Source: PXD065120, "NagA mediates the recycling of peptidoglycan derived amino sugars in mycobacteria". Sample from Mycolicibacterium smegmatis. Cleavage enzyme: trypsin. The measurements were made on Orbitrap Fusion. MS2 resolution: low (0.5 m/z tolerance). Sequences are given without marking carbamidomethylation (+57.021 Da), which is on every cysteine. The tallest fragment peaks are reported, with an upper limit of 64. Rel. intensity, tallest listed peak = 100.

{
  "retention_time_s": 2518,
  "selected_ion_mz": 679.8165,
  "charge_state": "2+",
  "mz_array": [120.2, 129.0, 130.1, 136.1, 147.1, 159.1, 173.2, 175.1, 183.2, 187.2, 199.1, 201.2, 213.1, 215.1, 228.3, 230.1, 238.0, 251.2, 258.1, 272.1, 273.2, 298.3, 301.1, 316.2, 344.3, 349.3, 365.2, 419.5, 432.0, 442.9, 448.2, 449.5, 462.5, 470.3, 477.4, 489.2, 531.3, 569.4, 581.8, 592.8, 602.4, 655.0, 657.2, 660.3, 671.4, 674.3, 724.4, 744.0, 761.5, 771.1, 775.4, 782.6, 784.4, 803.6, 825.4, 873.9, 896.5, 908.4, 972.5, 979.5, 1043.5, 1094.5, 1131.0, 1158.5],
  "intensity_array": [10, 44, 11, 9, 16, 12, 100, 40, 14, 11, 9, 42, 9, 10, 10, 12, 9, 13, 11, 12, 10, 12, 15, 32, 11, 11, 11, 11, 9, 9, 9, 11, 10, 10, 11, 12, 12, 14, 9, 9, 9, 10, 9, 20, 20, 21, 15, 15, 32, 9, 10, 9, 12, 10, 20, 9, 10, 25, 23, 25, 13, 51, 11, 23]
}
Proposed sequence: TVDAFTEM[Oxidation]VSSR
Chance of being right: 0.99
Cleavages seen: 8 of 11
Protein: SUF system FeS assembly protein (MSMEI_3047, I7G8I2)
Neutral mass: 1357.618 Da
Stretches of unproven order: T1-V2, E7-M8
Peak labels: immonium F (120.2); a(2) (173.2); y(1) (175.1); b(2)-H2O (183.2); b(2) (201.2); b(3) (316.2); y(3) (349.3); y(4) (448.2); y(6) (724.4); y(7) (825.4); y(8) (972.5); y(9) (1043.5); y(10) (1158.5)